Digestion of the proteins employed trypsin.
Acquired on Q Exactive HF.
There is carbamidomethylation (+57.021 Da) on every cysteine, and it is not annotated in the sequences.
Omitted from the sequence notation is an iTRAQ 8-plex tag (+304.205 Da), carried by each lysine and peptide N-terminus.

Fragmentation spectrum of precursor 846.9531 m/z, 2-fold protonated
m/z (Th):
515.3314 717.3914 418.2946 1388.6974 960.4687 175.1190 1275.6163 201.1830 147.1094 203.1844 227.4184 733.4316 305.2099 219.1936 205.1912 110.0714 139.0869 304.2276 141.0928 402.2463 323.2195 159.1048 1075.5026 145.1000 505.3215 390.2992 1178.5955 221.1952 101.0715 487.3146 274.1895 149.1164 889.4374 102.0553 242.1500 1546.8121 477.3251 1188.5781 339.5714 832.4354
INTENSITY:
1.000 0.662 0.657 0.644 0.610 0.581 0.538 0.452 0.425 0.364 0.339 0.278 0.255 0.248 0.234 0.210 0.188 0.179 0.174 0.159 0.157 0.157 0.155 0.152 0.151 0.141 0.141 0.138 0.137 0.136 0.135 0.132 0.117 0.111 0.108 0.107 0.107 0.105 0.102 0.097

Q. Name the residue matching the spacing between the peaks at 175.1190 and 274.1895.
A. They sit 99.0705 apart, and that matches valine (V) (residue mass 99.0684).

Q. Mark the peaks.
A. 175.1190 = y1, 274.1895 = y2, 402.2463 = y3, 515.3314 = y4, 717.3914 = y6, 889.4374 = y8, 960.4687 = y9, 1075.5026 = y10, 1188.5781 = y11, 1275.6163 = y12, 418.2946 = b1, 505.3215 = b2, 733.4316 = b4, 1178.5955 = b9, 487.3146 = b2-H2O, 390.2992 = a1, 477.3251 = a2, 242.1500 = internal LQ, 101.0715 = immonium Q, 305.2099 = tag ion

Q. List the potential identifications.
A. LSLDAGDSDLQVR (very high, 99%)

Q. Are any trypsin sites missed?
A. Zero missed sites.

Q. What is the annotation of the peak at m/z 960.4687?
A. m/z 960.4687: y9, the last 9 residues (AGDSDLQVR), charge 1+.

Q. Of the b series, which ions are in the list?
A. b1, b2, b4 and b9.

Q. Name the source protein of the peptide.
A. Carbohydrate sulfotransferase (CHST14, A0A452DR63), residues 93 to 105 (other genes whose proteins hold it: 2).